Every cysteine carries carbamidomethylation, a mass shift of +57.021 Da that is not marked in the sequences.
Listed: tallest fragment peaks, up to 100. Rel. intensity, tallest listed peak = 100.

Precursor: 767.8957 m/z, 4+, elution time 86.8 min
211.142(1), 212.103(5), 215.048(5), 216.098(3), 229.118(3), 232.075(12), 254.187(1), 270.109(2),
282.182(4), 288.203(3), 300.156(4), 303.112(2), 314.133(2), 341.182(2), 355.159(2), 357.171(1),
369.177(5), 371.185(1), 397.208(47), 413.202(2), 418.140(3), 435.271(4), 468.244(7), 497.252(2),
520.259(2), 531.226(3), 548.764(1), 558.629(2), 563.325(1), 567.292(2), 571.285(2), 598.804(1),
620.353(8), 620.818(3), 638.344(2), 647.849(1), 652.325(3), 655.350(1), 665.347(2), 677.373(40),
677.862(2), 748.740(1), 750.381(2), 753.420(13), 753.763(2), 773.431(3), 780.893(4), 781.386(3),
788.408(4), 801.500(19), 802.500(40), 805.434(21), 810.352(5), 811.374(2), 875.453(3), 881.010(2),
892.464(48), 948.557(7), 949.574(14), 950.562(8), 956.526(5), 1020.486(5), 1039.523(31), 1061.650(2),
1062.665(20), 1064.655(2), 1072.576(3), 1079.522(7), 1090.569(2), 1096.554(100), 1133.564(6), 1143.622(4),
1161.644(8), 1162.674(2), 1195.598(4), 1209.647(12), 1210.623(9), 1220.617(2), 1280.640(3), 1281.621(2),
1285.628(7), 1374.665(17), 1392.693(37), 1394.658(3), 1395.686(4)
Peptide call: ACADIAAHPILSTAPAIDALGFSQGGQFLR
How sure: firm, 99%
Other contenders: none found
PTMs: only the fixed ones | Monoisotopic mass: 3067.5549 Da | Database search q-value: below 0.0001 | Observed mass: 3067.554 Da | Residues the ladder does not order: A1-C2, A6-H8, P9-I10, T13-A14, P15-A16, D18-A19, L29-R30
Peak labels: y10+ (1096.554); y8+ (892.464); internal-PAID (397.208); y6+ (677.373); b14+ (1392.693); y9+ (1039.523); y7+ (805.434); b14-H2O+ (1374.665); b2+ (232.075); y11+ (1209.647); y5+ (620.353); y10-NH3+ (1079.522); internal-PAIDA (468.244); b11+ (1133.564); b8+ (810.352); b10+ (1020.486); y3+ (435.271); y7-NH3+ (788.408); internal-PAI (282.182); internal-ADI (300.156); b16++ (780.893); y13+ (1395.686); internal-DI (229.118); internal-SQ (216.098); y8-NH3+ (875.453); b4+ (418.140); y2+ (288.203); b13-H2O++ (652.325); y21-H2O++ (1072.576); b5+ (531.226); b3+ (303.112); b12+ (1220.617); internal-TAPA (341.182); b11++ (567.292); y9++ (520.259); y4+ (563.325); internal-PI (211.142)

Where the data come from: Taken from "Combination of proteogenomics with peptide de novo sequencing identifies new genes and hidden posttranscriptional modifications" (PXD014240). Derived from Sordaria macrospora. Experimental condition: strain: R19027 (wild type); genotype: wild type; genome: PRJNA391581; material: mycelium; time: 7 days; medium: BMM liquid medium; method: trypsin digestion, pH 8. Proteins were cut into peptides with trypsin.